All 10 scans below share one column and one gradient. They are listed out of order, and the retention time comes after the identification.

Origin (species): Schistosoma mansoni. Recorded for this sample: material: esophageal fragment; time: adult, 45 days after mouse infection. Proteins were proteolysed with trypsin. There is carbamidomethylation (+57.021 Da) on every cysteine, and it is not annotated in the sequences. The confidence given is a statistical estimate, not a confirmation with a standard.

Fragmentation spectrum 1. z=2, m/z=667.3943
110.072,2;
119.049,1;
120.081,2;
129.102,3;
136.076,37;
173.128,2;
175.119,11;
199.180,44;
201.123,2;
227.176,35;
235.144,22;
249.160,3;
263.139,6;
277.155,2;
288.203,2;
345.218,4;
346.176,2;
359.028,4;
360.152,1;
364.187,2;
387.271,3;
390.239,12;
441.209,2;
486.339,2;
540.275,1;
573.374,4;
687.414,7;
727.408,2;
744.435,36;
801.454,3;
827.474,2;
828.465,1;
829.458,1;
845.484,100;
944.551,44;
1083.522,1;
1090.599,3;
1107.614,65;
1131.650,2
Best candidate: LIYVTGNSVVIR
Certainty: firm, 99%
Assignments: 175.119 (y(1)) | 288.203 (y(2)) | 387.271 (y(3)) | 486.339 (y(4)) | 573.374 (y(5)) | 687.414 (y(6)) | 744.435 (y(7)) | 845.484 (y(8)) | 944.551 (y(9)) | 1107.614 (y(10)) | 227.176 (b(2)) | 390.239 (b(3)) | 727.408 (y(7)-NH3) | 827.474 (y(8)-H2O) | 1090.599 (y(10)-NH3) | 199.180 (a(2)) | 173.128 (int VT-CO) | 201.123 (int VT) | 235.144 (int YV-CO) | 249.160 (int IY-CO) | 263.139 (int YV) | 277.155 (int IY) | 346.176 (int YVT-H2O) | 360.152 (int TGNS) | 364.187 (int YVT) | 136.076 (Y immonium)
Recorded at 54.1 min

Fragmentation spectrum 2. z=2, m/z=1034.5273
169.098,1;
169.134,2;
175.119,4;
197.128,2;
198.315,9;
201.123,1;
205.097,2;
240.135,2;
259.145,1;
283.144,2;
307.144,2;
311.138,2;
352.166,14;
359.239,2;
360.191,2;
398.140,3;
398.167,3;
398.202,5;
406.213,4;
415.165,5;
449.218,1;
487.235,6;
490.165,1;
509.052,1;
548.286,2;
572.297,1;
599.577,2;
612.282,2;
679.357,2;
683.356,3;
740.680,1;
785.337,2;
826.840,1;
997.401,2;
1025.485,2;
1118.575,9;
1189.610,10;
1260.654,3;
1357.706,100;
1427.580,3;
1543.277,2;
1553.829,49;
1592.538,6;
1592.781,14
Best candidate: FGFYPVPAASNEQTTVLAR
Certainty: firm, 99%
Assignments: 175.119 (y(1)) | 359.239 (y(3)) | 1118.575 (y(10)) | 1189.610 (y(11)) | 1260.654 (y(12)) | 1357.706 (y(13)) | 679.357 (y(13) 2+) | 1553.829 (y(15)) | 205.097 (b(2)) | 352.166 (b(3)) | 612.282 (b(5)) | 169.098 (int PA) | 169.134 (int PV-CO) | 197.128 (int PV) | 201.123 (int TV) | 240.135 (int PAA) | 283.144 (int FY-CO) | 311.138 (int FY) | 360.191 (int YPV)
Recorded at 61.2 min

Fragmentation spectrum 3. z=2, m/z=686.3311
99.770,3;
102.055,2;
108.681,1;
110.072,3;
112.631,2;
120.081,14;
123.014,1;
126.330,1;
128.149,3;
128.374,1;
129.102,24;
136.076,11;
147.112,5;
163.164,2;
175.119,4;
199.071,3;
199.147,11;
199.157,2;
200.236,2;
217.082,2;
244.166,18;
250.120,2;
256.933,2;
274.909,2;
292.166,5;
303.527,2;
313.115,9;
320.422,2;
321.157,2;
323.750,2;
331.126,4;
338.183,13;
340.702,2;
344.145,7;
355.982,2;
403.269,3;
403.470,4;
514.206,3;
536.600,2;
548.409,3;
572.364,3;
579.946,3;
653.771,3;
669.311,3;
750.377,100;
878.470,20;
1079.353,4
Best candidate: ESNYKPSVEYR
Certainty: firm, 99%
Assignments: 175.119 (y(1)) | 338.183 (y(2)) | 750.377 (y(6)) | 878.470 (y(7)) | 217.082 (b(2)) | 331.126 (b(3)) | 321.157 (y(2)-NH3) | 199.071 (b(2)-H2O) | 313.115 (b(3)-H2O) | 102.055 (a(1)) | 292.166 (int YK) | 136.076 (Y immonium)
Recorded at 26.2 min

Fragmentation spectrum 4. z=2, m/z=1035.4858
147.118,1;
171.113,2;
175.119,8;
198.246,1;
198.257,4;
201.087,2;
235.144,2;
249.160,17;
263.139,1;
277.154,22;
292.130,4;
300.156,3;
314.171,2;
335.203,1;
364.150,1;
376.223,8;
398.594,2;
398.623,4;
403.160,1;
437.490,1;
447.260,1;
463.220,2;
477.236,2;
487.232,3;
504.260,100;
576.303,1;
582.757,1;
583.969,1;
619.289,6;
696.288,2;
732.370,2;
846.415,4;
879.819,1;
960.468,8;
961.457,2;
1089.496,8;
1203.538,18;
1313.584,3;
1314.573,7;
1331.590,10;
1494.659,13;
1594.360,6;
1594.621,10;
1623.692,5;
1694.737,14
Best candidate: LYVAEYQNENNLDPMTR
Certainty: firm, 99%
Assignments: 175.119 (y(1)) | 504.260 (y(4)) | 619.289 (y(5)) | 732.370 (y(6)) | 846.415 (y(7)) | 960.468 (y(8)) | 1089.496 (y(9)) | 1203.538 (y(10)) | 1331.590 (y(11)) | 1494.659 (y(12)) | 1623.692 (y(13)) | 1694.737 (y(14)) | 277.154 (b(2)) | 376.223 (b(3)) | 447.260 (b(4)) | 576.303 (b(5)) | 487.232 (y(4)-NH3) | 1313.584 (y(11)-H2O) | 1314.573 (y(11)-NH3) | 249.160 (a(2)) | 171.113 (int VA) | 201.087 (int AE) | 235.144 (int YV-CO) | 263.139 (int YV) | 292.130 (int YQ) | 300.156 (int VAE) | 364.150 (int AEY) | 463.220 (int YVAE)
Recorded at 51.9 min

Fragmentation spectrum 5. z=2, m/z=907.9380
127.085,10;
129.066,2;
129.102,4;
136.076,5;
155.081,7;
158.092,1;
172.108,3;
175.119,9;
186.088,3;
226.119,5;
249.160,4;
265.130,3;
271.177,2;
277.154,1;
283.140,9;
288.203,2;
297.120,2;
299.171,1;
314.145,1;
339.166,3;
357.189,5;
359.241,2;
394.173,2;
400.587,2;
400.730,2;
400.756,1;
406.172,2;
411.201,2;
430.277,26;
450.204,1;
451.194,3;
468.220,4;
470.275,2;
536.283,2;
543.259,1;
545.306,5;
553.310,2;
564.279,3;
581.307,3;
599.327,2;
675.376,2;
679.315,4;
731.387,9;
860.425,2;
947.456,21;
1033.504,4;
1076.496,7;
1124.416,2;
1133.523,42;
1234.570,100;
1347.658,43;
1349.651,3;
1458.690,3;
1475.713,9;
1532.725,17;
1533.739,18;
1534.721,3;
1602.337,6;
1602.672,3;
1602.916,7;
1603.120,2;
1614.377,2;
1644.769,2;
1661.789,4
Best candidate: GPQGQITGESEWDAAIR
Certainty: firm, 99%
Assignments: 175.119 (y(1)) | 288.203 (y(2)) | 359.241 (y(3)) | 430.277 (y(4)) | 545.306 (y(5)) | 731.387 (y(6)) | 860.425 (y(7)) | 947.456 (y(8)) | 1076.496 (y(9)) | 1133.523 (y(10)) | 1234.570 (y(11)) | 1347.658 (y(12)) | 1475.713 (y(13)) | 1532.725 (y(14)) | 155.081 (b(2)) | 283.140 (b(3)) | 468.220 (b(5)) | 581.307 (b(6)) | 158.092 (y(1)-NH3) | 271.177 (y(2)-NH3) | 1458.690 (y(13)-NH3) | 265.130 (b(3)-H2O) | 451.194 (b(5)-NH3) | 564.279 (b(6)-NH3) | 127.085 (a(2)) | 553.310 (a(6)) | 186.088 (int QG) | 226.119 (int PQ) | 299.171 (int GQI) | 314.145 (int QGQ) | 411.201 (int PQGQ) | 1533.739 (y(14) isotope)
Recorded at 49.9 min

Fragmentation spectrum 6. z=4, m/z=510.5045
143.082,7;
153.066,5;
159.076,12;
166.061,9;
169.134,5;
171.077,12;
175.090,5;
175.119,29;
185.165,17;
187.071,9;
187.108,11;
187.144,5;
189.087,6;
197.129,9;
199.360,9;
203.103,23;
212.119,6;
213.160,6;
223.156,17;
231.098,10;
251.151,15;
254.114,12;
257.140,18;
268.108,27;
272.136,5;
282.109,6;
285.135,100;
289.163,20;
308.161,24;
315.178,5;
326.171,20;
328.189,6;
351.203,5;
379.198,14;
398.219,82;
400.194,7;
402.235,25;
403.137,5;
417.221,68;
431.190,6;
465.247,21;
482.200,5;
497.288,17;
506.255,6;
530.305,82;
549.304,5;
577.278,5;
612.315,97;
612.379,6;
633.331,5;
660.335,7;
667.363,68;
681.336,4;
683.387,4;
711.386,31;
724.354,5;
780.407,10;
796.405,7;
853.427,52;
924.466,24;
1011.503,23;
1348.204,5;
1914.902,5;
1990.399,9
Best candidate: FHLVDVSTESAGEHIQNR
Certainty: firm, 99%
Assignments: 175.119 (y(1)) | 289.163 (y(2)) | 417.221 (y(3)) | 530.305 (y(4)) | 667.363 (y(5)) | 796.405 (y(6)) | 853.427 (y(7)) | 924.466 (y(8)) | 1011.503 (y(9)) | 506.255 (y(9) 2+) | 285.135 (b(2)) | 398.219 (b(3)) | 497.288 (b(4)) | 612.315 (b(5)) | 711.386 (b(6)) | 272.136 (y(2)-NH3) | 400.194 (y(3)-NH3) | 780.407 (b(7)-H2O) | 257.140 (a(2)) | 683.387 (a(6)) | 159.076 (int SA) | 171.077 (int ST-H2O) | 185.165 (int LV-CO) | 187.071 (int GE) | 187.108 (int VS) | 189.087 (int ST) | 203.103 (int TE-CO) | 213.160 (int LV) | 223.156 (int HL-CO) | 231.098 (int TE) | 251.151 (int HL) | 328.189 (int LVD) | 465.247 (int HLVD)
Recorded at 40.6 min

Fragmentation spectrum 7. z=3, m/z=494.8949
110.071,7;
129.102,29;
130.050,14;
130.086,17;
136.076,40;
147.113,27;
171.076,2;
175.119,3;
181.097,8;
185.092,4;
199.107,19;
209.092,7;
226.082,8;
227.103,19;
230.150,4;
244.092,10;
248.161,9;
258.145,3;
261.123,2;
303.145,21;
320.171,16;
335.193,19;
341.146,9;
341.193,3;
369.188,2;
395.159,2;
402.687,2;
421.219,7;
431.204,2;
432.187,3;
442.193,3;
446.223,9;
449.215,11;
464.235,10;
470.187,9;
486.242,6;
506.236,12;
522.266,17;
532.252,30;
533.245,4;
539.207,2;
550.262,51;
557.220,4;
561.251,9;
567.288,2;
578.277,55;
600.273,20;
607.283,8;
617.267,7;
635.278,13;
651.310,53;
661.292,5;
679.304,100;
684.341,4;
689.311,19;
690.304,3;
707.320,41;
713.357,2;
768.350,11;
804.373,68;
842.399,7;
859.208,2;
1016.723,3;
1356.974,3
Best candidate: YRETEPENESTK
Certainty: firm, 99%
Assignments: 147.113 (y(1)) | 248.161 (y(2)) | 335.193 (y(3)) | 464.235 (y(4)) | 578.277 (y(5)) | 707.320 (y(6)) | 804.373 (y(7)) | 402.687 (y(7) 2+) | 320.171 (b(2)) | 449.215 (b(3)) | 550.262 (b(4)) | 679.304 (b(5)) | 129.102 (y(1)-H2O) | 130.086 (y(1)-NH3) | 230.150 (y(2)-H2O) | 446.223 (y(4)-H2O) | 561.251 (y(5)-NH3) | 689.311 (y(6)-H2O) | 303.145 (b(2)-NH3) | 431.204 (b(3)-H2O) | 432.187 (b(3)-NH3) | 532.252 (b(4)-H2O) | 661.292 (b(5)-H2O) | 421.219 (a(3)) | 522.266 (a(4)) | 651.310 (a(5)) | 199.107 (int EP-CO) | 209.092 (int EP-H2O) | 226.082 (int EN-H2O) | 227.103 (int EP) | 244.092 (int EN) | 341.146 (int PEN) | 470.187 (int EPEN) | 557.220 (int PENES) | 136.076 (Y immonium)
Recorded at 16.6 min

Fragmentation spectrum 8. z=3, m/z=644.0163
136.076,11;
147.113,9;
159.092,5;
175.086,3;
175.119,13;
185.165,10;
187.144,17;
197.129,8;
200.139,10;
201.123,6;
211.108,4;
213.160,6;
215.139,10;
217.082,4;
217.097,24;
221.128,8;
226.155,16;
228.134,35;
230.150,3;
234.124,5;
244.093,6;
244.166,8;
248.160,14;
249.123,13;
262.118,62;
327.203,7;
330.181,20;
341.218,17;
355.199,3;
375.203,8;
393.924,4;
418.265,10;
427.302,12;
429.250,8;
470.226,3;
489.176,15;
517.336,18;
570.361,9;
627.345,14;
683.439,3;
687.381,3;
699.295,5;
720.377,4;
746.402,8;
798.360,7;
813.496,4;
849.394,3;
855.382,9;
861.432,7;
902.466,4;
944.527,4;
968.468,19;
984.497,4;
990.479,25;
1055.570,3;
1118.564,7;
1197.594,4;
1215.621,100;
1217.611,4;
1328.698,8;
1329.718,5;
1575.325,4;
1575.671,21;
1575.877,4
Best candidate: FNIVQLPKEDNDVGLTK
Certainty: firm, 99%
Assignments: 147.113 (y(1)) | 248.160 (y(2)) | 418.265 (y(4)) | 517.336 (y(5)) | 746.402 (y(7)) | 861.432 (y(8)) | 990.479 (y(9)) | 1118.564 (y(10)) | 1215.621 (y(11)) | 1328.698 (y(12)) | 262.118 (b(2)) | 375.203 (b(3)) | 230.150 (y(2)-H2O) | 201.123 (y(4)-NH3 2+) | 1197.594 (y(11)-H2O) | 720.377 (y(13)-NH3 2+) | 234.124 (a(2)) | 185.165 (int IV-CO) | 187.144 (int LT-CO) | 197.129 (int LT-H2O) | 200.139 (int NI-CO) | 213.160 (int IV) | 215.139 (int LT) | 226.155 (int PK) | 228.134 (int NI) | 327.203 (int NIV) | 341.218 (int IVQ) | 355.199 (int PKE) | 470.226 (int PKED) | 699.295 (int PKEDND)
Recorded at 51.9 min

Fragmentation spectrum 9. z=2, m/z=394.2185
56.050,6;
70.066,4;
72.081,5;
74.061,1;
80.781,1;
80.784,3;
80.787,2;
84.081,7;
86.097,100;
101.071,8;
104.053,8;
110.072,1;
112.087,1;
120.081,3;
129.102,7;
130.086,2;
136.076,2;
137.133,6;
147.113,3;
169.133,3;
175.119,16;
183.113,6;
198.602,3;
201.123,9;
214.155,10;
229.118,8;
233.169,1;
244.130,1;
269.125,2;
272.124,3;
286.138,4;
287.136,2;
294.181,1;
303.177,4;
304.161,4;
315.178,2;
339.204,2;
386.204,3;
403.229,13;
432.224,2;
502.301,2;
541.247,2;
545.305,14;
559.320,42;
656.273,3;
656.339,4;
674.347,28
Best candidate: IDGVVER
Certainty: firm, 99%
Assignments: 175.119 (y(1)) | 304.161 (y(2)) | 403.229 (y(3)) | 502.301 (y(4)) | 559.320 (y(5)) | 674.347 (y(6)) | 229.118 (b(2)) | 286.138 (b(3)) | 287.136 (y(2)-NH3) | 386.204 (y(3)-NH3) | 656.339 (y(6)-H2O) | 201.123 (a(2)) | 272.124 (int DGV) | 72.081 (V immonium) | 86.097 (L/I immonium) | 112.087 (R-NH3 immonium)
Recorded at 24.4 min

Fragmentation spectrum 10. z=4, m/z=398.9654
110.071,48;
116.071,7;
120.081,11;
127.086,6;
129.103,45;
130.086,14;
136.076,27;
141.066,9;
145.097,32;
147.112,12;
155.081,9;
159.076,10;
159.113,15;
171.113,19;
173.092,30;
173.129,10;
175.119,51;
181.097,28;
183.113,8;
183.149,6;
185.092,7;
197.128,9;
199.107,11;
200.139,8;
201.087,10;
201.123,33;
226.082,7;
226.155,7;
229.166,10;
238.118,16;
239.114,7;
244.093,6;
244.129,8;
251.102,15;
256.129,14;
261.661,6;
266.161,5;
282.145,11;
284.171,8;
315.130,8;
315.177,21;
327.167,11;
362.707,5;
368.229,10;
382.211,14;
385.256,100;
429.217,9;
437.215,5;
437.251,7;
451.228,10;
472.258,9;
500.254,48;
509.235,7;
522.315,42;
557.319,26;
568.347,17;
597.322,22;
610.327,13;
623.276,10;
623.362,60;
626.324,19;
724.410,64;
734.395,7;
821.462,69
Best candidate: ATTAAENLPTTHPIR
Certainty: firm, 99%
Assignments: 175.119 (y(1)) | 385.256 (y(3)) | 522.315 (y(4)) | 261.661 (y(4) 2+) | 623.362 (y(5)) | 724.410 (y(6)) | 362.707 (y(6) 2+) | 821.462 (y(7)) | 173.092 (b(2)) | 368.229 (y(3)-NH3) | 155.081 (b(2)-H2O) | 256.129 (b(3)-H2O) | 327.167 (b(4)-H2O) | 145.097 (a(2)) | 171.113 (int PT-CO) | 181.097 (int PT-H2O) | 199.107 (int PT) | 201.087 (int AE) | 226.082 (int EN-H2O) | 239.114 (int TH) | 244.093 (int EN) | 244.129 (int TAA) | 315.130 (int AEN) | 437.215 (int PTTH) | 110.071 (H immonium)
Recorded at 30.9 min